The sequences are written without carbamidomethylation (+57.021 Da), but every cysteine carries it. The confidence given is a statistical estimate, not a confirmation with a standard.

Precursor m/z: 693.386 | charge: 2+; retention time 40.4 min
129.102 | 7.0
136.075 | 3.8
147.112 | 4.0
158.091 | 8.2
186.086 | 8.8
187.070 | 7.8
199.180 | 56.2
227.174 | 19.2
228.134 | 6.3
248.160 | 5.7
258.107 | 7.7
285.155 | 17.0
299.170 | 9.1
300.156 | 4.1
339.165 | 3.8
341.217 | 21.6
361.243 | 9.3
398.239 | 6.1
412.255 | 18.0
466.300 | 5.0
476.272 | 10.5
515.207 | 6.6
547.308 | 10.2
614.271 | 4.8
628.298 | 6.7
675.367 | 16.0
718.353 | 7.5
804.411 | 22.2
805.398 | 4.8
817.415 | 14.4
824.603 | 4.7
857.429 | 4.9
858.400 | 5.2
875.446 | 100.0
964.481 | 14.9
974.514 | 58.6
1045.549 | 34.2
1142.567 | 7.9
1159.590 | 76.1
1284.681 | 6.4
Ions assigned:
m/z 147.112: y1+ +K
m/z 248.160: y2+ +T
m/z 361.243: y3+ +L
m/z 476.272: y4+ +D
m/z 547.308: y5+ +A
m/z 675.367: y6+ +Q
m/z 804.411: y7+ +E
m/z 875.446: y8+ +A
m/z 974.514: y9+ +V
m/z 1045.549: y10+ +A
m/z 1159.590: y11+ +N
m/z 227.174: b2+ +LI
m/z 341.217: b3+ +N
m/z 412.255: b4+ +A
m/z 129.102: y1-H2O+
m/z 857.429: y8-H2O+
m/z 1142.567: y11-NH3+
m/z 199.180: a2+
m/z 158.091: NA-CO internal
m/z 186.086: NA internal
m/z 187.070: AD internal
m/z 228.134: IN internal
m/z 258.107: EQ internal
m/z 285.155: NAV internal
m/z 299.170: INA internal
m/z 300.156: VAE internal
m/z 398.239: INAV internal
Candidate sequences:
#1 LINAVAEQADLTK, very high, 99%
Mods: none | Matched intensity: 86% | Backbone bonds with an ion: 11 of 12 | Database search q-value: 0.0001 | Organism: Staphylococcus aureus | Measured neutral mass: 1384.757 Da | Stretches of unproven order: none

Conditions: Taxon: Staphylococcus aureus. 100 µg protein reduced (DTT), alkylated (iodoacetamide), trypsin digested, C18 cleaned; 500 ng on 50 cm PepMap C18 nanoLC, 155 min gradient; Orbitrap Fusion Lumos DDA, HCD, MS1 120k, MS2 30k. The peptides come from proteins digested with trypsin. The mass spectrometer was Orbitrap Fusion Lumos.